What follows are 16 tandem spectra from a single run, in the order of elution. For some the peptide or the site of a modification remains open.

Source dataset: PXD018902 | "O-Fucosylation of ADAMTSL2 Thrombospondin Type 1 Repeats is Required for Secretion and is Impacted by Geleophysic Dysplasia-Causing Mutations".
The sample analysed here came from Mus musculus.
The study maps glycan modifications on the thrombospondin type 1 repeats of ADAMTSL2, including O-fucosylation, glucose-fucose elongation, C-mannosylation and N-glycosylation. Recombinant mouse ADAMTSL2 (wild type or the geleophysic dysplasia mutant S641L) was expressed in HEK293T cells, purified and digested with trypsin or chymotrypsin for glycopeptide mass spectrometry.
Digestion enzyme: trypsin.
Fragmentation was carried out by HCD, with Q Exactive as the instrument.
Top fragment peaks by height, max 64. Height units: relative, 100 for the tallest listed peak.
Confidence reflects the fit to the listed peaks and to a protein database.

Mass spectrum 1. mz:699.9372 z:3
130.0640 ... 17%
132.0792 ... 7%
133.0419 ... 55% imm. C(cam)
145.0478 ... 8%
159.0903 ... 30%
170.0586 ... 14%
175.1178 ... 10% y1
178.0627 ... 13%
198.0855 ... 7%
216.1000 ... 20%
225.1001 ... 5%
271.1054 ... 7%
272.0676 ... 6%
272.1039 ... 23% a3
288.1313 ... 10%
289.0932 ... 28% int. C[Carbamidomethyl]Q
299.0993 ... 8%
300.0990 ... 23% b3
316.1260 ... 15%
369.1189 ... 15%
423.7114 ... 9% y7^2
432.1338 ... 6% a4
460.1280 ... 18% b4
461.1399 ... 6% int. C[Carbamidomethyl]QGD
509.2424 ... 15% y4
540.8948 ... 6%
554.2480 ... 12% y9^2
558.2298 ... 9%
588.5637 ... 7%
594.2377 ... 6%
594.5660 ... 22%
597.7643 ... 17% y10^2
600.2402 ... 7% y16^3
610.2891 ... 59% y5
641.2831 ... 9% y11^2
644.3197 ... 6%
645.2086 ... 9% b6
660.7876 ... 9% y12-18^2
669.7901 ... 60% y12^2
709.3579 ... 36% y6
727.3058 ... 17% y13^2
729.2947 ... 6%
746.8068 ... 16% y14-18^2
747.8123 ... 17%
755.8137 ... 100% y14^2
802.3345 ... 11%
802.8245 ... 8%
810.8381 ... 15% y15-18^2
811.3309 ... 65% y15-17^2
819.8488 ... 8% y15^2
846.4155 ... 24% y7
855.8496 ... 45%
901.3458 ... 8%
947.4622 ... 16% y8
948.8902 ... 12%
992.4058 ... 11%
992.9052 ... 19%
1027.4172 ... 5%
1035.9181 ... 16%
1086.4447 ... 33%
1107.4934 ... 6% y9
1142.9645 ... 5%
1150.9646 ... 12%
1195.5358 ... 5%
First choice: C[Pyro-carbamidomethyl]GVC[Carbamidomethyl]QGDGSSC[Carbamidomethyl]THVTGNYR (favoured, 70%)

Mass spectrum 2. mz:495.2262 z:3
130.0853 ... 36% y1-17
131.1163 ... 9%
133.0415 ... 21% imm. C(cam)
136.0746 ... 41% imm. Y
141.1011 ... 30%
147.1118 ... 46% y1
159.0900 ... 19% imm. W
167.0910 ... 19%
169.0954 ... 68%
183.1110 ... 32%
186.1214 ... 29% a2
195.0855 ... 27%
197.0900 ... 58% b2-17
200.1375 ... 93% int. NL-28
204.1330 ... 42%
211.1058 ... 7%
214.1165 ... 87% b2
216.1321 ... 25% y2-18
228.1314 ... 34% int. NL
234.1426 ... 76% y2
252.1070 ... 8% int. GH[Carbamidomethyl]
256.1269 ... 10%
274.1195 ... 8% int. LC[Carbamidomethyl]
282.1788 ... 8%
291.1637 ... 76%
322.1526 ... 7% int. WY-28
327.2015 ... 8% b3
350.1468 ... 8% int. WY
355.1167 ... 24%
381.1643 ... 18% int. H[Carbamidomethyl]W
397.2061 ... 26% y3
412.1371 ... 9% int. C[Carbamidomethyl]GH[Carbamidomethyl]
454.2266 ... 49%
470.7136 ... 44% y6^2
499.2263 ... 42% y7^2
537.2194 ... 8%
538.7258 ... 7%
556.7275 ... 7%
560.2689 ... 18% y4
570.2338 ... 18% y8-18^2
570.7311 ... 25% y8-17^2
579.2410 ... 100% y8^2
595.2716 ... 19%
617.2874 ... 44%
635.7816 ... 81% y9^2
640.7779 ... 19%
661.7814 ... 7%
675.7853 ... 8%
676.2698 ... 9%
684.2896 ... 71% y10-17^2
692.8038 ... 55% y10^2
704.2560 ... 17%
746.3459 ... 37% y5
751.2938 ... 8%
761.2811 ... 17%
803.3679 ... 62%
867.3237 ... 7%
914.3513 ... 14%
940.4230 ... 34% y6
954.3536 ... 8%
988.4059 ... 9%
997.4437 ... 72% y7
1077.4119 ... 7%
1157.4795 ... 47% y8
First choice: VNLC[Carbamidomethyl]GH[Carbamidomethyl]WYYSK (favoured, 70%)

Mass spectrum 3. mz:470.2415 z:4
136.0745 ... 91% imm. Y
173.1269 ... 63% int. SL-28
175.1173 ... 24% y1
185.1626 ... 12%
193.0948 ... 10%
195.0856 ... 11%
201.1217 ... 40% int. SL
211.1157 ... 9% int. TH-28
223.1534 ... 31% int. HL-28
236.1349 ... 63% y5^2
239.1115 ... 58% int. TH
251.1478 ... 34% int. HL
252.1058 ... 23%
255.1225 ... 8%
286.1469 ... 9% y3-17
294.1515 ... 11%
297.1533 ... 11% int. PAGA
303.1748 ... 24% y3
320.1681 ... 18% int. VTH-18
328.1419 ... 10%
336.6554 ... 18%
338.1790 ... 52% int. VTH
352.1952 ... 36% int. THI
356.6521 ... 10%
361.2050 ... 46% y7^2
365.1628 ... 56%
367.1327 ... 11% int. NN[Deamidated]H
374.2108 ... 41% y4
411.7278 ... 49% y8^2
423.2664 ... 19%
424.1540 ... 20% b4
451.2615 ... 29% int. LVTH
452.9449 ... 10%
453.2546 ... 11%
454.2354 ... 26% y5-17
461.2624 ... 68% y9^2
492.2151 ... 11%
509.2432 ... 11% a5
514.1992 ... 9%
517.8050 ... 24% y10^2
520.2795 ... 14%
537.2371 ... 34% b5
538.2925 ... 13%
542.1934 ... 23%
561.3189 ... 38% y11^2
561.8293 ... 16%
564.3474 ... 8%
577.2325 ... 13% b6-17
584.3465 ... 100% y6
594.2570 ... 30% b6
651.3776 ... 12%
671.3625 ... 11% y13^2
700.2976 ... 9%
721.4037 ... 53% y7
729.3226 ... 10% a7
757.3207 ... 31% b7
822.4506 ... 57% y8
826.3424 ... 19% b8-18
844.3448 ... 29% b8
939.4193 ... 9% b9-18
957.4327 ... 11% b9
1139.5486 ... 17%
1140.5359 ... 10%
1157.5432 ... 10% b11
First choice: GNN[Deamidated]HLGYSLVTHIPAGAR (uncertain, 50%); or GN[Deamidated]NHLGYSLVTHIPAGAR (uncertain, 45%)
Protein match: ADAMTS-like protein 2 (Adamtsl2, Q7TSK7)
Protein's organism: Mus musculus

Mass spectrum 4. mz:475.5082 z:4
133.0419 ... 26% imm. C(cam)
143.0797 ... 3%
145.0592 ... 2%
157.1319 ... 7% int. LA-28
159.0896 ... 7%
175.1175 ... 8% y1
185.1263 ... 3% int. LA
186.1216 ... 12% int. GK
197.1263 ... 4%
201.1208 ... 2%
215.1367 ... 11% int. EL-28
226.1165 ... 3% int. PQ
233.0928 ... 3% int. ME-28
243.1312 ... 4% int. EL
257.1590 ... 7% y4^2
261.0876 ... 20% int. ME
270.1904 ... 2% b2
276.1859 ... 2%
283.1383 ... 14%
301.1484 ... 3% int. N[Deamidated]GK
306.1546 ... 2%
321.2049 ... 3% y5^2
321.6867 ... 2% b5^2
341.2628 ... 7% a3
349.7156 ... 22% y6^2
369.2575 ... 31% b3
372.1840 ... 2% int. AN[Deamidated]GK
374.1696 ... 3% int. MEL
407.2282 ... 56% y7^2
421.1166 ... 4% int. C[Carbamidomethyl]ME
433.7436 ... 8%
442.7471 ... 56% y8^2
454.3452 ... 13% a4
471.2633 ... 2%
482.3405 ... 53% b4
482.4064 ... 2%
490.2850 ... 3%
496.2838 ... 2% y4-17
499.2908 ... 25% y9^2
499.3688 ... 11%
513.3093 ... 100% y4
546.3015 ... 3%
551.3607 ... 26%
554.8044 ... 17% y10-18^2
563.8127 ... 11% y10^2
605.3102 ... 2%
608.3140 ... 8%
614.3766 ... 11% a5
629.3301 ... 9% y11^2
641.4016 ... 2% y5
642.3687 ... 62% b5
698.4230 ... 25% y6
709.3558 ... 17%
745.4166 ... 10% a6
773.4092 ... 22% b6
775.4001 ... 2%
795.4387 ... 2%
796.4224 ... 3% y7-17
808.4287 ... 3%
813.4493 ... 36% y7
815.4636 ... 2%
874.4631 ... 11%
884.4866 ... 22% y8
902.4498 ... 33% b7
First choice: RLVLC[Carbamidomethyl]MELAN[Deamidated]GKPQIR (secure, 99%)
PTMs: carbamidomethylation on C5 and deamidation on N10
Molecular formula: C81H143N25O23S2
Error: -10.2 ppm
Protein match: ADAMTS-like protein 2 (Adamtsl2, Q7TSK7)
Protein's organism: Mus musculus
Residues the ladder does not order: R1-L2, P13-I15

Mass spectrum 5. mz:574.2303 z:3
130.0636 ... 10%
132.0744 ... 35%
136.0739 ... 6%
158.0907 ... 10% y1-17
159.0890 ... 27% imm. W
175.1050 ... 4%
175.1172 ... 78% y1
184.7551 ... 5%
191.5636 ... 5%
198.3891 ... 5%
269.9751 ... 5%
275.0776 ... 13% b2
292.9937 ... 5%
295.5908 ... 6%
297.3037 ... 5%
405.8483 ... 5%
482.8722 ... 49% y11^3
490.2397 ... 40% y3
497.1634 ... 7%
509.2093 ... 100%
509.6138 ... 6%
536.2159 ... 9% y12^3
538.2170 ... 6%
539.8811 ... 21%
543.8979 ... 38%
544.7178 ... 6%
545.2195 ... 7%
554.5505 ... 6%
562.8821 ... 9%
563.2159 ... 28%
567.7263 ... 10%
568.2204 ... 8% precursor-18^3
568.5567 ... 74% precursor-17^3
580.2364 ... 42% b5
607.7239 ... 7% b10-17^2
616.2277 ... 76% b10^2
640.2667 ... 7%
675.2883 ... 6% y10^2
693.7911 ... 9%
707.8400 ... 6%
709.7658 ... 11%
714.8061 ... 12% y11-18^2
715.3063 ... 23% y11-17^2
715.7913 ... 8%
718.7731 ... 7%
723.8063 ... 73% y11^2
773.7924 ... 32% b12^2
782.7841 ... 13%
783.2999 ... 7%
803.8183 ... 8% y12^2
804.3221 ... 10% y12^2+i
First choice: NC[Carbamidomethyl]PAHWLAQDWER with a calcium ion in place of two protons (+37.947 Da) (unlocalised) (probable, 90%)
Protein match: ADAMTS-like protein 2 (Adamtsl2, Q7TSK7)
Protein's organism: Mus musculus

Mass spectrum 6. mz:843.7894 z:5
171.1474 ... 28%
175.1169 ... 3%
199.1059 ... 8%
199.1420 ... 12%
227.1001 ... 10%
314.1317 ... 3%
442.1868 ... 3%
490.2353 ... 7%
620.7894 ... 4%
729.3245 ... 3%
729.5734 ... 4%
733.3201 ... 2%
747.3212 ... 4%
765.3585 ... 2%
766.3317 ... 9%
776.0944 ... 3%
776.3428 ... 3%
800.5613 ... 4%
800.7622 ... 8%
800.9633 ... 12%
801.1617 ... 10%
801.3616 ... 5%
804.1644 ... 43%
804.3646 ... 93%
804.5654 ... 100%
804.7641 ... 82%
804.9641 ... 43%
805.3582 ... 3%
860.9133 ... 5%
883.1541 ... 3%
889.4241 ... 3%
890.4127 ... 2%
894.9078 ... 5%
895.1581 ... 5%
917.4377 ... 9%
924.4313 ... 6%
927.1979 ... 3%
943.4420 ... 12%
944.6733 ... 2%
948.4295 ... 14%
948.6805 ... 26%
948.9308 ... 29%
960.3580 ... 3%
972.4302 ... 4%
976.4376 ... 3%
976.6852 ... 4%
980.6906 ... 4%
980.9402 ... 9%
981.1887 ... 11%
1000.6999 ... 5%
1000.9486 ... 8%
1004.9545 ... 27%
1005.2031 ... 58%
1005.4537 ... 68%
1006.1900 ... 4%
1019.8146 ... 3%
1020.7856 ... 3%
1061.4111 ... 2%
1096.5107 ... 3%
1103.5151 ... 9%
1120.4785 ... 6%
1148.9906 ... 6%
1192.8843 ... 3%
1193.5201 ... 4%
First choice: unassigned

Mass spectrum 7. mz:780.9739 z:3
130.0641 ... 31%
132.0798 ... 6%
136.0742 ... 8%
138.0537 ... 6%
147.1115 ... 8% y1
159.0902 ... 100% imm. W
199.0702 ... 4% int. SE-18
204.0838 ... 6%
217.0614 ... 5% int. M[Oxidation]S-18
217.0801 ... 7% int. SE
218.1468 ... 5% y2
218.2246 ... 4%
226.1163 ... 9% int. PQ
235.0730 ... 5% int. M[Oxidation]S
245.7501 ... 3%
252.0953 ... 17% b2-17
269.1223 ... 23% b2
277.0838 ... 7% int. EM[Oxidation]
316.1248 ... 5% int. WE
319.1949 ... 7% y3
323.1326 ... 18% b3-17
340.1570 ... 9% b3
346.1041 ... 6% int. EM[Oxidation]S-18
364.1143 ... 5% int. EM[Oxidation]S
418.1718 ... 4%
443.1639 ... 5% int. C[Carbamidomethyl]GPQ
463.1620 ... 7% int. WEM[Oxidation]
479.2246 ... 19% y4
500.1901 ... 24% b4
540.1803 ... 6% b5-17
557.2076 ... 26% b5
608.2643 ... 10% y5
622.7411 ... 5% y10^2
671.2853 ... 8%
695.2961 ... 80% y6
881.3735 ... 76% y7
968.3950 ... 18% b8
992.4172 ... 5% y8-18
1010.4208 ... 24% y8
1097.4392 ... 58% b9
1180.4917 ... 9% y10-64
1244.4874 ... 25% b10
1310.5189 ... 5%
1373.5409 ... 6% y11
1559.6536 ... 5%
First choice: [Carbamidomethyl]-NPAC[Carbamidomethyl]GPQWEM[Oxidation]SEWSEC[Carbamidomethyl]TAK (uncertain, 50%)

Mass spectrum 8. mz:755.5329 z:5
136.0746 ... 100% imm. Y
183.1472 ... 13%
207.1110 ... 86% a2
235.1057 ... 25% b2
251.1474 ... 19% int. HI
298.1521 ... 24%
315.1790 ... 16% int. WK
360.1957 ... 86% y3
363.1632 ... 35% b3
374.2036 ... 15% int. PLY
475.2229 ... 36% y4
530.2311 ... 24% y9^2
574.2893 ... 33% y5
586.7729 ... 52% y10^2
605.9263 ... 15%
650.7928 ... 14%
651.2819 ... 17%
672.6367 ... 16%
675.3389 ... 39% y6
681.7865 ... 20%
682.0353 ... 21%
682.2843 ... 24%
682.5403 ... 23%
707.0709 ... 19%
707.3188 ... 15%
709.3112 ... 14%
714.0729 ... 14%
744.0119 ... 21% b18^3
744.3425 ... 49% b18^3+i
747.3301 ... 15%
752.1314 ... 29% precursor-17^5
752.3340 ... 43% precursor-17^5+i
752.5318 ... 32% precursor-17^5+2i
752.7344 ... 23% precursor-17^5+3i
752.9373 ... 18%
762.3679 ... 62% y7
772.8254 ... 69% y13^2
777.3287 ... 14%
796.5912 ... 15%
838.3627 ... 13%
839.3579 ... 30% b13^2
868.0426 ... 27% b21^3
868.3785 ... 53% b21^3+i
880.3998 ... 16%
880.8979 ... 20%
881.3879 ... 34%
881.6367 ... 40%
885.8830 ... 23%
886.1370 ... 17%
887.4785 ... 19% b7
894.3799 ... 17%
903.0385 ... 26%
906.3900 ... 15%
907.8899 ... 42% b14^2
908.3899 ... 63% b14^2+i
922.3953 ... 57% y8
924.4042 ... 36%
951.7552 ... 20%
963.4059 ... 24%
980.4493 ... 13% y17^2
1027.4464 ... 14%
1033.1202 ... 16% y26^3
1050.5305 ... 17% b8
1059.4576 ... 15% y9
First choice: AYQWKPLYPDDYVHISSKPC[Carbamidomethyl]DLHC[Carbamidomethyl]STVDGQR + a calcium ion in place of two protons (+37.947 Da) (site open) (probable, 90%)
Protein match: ADAMTS-like protein 2 (Adamtsl2, Q7TSK7)
Protein's organism: Mus musculus

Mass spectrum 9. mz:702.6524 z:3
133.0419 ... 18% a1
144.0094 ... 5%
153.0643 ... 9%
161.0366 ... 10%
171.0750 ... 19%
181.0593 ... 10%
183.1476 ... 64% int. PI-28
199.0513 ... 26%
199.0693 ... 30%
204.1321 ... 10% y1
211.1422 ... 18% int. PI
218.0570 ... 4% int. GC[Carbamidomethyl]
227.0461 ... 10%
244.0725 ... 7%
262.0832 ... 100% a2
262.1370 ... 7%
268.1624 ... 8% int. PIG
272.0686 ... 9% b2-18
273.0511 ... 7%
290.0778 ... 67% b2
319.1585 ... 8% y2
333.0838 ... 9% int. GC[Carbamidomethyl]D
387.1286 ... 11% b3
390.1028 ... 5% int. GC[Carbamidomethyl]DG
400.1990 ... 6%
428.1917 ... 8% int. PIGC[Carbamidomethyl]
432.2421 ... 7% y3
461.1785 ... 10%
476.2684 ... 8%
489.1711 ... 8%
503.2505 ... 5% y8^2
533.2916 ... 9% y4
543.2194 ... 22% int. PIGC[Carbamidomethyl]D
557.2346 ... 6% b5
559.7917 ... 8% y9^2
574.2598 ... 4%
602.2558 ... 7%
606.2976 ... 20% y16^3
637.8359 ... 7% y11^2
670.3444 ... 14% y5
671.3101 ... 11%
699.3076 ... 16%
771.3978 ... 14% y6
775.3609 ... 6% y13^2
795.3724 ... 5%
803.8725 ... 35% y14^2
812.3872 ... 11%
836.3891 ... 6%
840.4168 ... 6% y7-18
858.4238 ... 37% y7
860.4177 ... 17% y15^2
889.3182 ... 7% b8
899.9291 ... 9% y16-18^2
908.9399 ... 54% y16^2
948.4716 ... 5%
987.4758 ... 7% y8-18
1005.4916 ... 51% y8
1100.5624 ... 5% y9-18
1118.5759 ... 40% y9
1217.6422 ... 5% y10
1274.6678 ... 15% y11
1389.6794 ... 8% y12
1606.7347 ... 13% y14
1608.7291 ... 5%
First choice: C[Carbamidomethyl]EPIGC[Carbamidomethyl]DGVLFSTHTLDK[Carbamidomethyl] (uncertain, 55%); or C[Carbamidomethyl]EPIGC[Carbamidomethyl]DGVLFSTHTLD[Carbamidomethyl]K (outside chance, 15%)

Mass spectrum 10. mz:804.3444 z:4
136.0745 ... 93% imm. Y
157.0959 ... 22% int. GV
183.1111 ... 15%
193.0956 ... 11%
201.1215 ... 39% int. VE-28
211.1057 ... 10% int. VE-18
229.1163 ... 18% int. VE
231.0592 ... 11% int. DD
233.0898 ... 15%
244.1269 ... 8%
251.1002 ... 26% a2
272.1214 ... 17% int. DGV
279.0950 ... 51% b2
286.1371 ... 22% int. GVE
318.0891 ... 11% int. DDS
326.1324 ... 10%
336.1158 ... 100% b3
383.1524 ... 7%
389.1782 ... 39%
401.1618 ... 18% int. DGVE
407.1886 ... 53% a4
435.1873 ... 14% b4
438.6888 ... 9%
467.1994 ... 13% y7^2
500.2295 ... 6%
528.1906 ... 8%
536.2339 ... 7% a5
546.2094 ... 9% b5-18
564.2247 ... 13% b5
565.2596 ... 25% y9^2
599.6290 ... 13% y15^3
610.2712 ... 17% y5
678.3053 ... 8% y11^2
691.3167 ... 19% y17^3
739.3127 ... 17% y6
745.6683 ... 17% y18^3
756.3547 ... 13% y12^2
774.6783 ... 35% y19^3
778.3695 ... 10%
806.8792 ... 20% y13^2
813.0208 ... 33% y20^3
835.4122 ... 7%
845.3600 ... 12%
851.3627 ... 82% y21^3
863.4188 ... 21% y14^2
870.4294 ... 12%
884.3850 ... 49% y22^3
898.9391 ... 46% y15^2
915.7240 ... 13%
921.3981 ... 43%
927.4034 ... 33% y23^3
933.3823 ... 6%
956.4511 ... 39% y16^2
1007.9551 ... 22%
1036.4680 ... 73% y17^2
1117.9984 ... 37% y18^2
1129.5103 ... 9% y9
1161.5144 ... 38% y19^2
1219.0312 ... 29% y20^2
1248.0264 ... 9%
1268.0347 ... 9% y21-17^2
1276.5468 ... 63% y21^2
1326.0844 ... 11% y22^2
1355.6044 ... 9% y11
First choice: YDGVEVDDSYC[Carbamidomethyl]DALTRPEPVH[Carbamidomethyl]EFC[Carbamidomethyl]AGR (favoured, 75%)

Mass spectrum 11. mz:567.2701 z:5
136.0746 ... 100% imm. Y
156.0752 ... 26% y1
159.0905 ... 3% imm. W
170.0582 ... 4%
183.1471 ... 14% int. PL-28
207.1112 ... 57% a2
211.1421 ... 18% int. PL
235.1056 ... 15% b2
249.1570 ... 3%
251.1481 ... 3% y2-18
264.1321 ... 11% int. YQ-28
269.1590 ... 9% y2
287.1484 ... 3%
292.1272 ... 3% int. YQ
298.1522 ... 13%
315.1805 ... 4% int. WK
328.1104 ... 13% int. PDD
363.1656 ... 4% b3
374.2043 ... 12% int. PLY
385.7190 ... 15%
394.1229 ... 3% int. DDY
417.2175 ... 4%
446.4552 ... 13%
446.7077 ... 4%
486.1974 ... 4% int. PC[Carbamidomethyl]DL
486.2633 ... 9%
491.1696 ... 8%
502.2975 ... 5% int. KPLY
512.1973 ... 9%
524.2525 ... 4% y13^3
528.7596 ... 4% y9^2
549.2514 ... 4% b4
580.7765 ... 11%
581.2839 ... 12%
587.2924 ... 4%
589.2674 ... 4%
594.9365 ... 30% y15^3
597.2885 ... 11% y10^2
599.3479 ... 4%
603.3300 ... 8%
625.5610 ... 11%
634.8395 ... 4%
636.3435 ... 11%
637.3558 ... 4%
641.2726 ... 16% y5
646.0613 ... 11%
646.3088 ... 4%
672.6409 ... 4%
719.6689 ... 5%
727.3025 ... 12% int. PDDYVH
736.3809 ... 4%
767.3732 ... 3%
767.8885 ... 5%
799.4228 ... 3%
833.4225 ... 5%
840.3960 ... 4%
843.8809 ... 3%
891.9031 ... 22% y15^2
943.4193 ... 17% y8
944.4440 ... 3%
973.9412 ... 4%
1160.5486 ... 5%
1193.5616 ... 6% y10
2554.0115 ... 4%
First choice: AYQWKPLYPDDYVHISSKPC[Carbamidomethyl]DLH (secure, 99%)
PTMs: carbamidomethylation on C20
Molecular formula: C131H186N32O37S
Error: -8.3 ppm
Protein match: ADAMTS-like protein 2 (Adamtsl2, Q7TSK7)
Protein's organism: Mus musculus
Residues the ladder does not order: A1-Y2, K5-Y8, P9-D10, D11-V13, S16-K18, P19-D21

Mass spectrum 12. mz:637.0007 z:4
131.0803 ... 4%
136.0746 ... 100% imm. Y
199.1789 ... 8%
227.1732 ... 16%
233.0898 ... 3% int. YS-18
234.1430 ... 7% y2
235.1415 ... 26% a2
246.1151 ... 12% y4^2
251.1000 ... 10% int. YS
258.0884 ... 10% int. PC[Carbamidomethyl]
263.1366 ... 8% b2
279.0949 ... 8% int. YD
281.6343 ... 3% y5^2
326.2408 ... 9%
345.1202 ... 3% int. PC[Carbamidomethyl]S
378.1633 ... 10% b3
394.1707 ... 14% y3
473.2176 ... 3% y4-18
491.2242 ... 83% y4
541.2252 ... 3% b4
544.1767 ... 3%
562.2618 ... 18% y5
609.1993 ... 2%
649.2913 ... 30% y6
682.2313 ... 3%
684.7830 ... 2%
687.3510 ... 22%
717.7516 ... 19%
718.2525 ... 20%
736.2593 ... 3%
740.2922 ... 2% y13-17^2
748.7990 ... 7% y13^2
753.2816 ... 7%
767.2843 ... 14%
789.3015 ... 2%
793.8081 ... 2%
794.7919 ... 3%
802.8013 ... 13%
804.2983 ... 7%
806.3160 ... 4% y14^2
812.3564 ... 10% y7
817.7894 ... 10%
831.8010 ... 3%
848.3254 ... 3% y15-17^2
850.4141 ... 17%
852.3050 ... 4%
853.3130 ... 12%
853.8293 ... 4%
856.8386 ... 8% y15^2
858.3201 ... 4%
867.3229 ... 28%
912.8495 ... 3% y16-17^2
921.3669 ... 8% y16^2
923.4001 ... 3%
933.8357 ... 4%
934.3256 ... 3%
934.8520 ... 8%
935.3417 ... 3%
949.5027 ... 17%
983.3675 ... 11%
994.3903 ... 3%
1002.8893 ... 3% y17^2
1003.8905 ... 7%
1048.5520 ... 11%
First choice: VYDYYETDEFAVAEYSAPC[Carbamidomethyl]SK with a calcium ion in place of two protons (+37.947 Da); the site is not settled (probable, 90%)
Protein match: Alpha-2-macroglobulin (A2M, Q7SIH1)
Protein's organism: Bos taurus

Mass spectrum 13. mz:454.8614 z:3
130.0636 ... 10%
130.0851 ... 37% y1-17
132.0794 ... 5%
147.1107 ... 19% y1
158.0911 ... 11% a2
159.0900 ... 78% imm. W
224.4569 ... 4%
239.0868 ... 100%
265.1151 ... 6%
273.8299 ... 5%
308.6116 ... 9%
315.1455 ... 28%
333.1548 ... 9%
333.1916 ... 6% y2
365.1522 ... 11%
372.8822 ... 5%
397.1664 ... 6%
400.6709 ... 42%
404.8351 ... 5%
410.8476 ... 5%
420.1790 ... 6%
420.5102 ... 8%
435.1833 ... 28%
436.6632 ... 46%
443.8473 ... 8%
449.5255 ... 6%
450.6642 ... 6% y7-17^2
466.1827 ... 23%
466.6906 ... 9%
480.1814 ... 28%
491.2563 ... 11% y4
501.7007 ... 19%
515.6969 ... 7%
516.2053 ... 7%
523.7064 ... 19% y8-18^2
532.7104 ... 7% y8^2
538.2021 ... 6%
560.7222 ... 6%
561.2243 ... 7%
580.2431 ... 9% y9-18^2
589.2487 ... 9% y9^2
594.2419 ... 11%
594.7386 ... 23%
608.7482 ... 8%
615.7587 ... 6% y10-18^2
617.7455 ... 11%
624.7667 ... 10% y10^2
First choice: NALFC[Carbamidomethyl]LDSAWK, carrying a calcium ion in place of two protons (+37.947 Da) at an undetermined site (probable, 90%)
Protein match: Alpha-2-macroglobulin (A2M, Q7SIH1)
Protein's organism: Bos taurus

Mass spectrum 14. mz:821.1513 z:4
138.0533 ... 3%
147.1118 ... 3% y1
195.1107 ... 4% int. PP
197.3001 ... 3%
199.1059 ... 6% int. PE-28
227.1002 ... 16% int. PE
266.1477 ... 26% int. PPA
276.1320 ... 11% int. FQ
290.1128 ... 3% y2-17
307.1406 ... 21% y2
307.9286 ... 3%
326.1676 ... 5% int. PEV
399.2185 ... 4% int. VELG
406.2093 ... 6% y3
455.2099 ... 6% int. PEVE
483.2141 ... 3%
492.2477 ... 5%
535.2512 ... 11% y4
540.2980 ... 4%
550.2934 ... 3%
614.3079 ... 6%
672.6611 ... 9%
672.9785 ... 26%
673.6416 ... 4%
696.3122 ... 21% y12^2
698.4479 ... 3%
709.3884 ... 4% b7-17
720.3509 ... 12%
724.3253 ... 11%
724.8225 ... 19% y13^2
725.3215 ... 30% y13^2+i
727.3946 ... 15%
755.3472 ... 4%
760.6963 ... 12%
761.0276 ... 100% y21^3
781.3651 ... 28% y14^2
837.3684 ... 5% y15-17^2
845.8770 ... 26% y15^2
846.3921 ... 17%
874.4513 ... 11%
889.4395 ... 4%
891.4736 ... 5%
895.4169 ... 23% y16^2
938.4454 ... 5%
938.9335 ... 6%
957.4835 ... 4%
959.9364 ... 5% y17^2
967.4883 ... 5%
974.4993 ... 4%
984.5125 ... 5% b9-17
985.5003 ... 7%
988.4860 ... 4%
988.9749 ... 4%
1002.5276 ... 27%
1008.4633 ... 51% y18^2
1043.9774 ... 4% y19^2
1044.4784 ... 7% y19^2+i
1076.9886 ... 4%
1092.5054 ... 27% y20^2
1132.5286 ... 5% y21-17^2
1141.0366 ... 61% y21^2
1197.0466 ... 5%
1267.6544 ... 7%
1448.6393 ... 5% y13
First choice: LGLNSQLFQPPAPEVELGPSRGQESN[Deamidated]EVC[Carbamidomethyl]K (favoured, 70%); or LGLNSQLFQPPAPEVELGPSRGQ[Deamidated]ESNEVC[Carbamidomethyl]K (outside chance, 20%)
Protein match: ADAMTS-like protein 2 (Adamtsl2, Q7TSK7)
Protein's organism: Mus musculus

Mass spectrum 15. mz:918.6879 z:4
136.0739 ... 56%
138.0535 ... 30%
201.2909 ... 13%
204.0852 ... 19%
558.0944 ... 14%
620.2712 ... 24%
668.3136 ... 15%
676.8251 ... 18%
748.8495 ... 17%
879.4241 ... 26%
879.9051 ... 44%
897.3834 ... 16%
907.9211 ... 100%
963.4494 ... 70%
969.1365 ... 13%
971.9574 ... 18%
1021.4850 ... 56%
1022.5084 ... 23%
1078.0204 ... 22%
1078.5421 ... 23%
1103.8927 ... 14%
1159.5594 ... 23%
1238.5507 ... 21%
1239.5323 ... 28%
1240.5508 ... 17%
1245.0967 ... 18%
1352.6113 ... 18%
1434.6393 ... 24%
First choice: no reliable match

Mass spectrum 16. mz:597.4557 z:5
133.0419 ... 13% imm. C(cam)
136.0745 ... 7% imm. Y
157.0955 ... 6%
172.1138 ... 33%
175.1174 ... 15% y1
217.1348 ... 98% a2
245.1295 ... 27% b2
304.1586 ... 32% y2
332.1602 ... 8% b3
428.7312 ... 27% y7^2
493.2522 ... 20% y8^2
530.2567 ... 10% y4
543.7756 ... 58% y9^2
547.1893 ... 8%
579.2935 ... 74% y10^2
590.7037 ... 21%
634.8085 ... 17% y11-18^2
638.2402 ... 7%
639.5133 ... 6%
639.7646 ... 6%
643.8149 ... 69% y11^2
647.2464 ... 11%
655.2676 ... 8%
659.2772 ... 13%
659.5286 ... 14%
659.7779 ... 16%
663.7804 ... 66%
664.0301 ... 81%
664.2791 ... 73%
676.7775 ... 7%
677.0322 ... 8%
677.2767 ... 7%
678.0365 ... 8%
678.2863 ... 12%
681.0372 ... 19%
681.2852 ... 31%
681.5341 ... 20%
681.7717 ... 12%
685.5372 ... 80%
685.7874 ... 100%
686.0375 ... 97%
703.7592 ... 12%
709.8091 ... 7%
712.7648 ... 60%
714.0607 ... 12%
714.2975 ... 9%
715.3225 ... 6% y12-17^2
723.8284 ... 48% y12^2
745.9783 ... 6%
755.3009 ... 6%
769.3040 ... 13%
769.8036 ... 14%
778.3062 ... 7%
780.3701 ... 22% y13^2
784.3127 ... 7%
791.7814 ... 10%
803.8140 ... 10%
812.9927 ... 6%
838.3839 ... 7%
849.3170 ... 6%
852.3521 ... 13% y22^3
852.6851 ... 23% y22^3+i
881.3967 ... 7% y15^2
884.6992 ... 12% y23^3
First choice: MLSPGFDSSVYSDLC[Carbamidomethyl]EATEAVRPEER, carrying a calcium ion in place of two protons (+37.947 Da) at an undetermined site (probable, 90%)
Protein match: ADAMTS-like protein 2 (Adamtsl2, Q7TSK7)
Protein's organism: Mus musculus